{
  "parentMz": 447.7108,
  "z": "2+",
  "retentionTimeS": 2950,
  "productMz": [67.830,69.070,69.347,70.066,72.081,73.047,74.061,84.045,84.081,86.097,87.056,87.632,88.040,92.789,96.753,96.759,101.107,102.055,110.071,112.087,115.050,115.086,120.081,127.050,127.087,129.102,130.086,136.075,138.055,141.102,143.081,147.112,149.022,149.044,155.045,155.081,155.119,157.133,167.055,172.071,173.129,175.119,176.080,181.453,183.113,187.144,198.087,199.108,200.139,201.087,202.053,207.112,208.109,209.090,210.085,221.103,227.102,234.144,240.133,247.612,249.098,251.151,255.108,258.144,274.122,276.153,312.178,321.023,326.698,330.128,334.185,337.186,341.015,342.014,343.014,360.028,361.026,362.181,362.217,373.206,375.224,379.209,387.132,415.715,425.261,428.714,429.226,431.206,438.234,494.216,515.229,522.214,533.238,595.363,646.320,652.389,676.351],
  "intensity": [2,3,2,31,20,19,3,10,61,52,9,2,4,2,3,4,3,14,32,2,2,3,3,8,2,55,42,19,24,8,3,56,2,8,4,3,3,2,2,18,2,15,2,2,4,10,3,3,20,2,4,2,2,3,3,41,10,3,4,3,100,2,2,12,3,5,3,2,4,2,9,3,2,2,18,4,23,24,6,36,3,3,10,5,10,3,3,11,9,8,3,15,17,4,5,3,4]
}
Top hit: [Gln->pyro-Glu]-QHIC[Carbamidomethyl]PEK
Probability: 99%
Theoretical neutral mass: 893.4065 Da | Mass error: +0.6 ppm | Precursor neutral mass: 893.407 Da | Order not fixed by the main ion series: Q1-H2
Fragment annotation: 70.066 P immonium; 84.045 a1; 84.081 K-NH3 immonium; 86.097 L/I immonium; 101.107 K immonium; 102.055 E immonium; 110.071 H immonium; 129.102 y1-H2O; 130.086 y1-NH3; 147.112 y1; 199.108 internal PE-CO; 209.090 internal PE-H2O; 221.103 a2; 227.102 internal PE; 249.098 b2; 251.151 internal HI; 258.144 y2-H2O; 274.122 internal IC[Carbamidomethyl]; 276.153 y2; 334.185 a3; 362.181 b3; 373.206 y3; 387.132 internal C[Carbamidomethyl]PE; 494.216 a4; 515.229 y4-H2O; 522.214 b4; 533.238 y4; 646.320 y5

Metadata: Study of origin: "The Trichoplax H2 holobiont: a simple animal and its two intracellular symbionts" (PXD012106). The biological source of the sample is Trichoplax sp. H2. Recorded for this sample: material: whole animals. The digestion used trypsin. Spectra were recorded on Q Exactive using HCD fragmentation.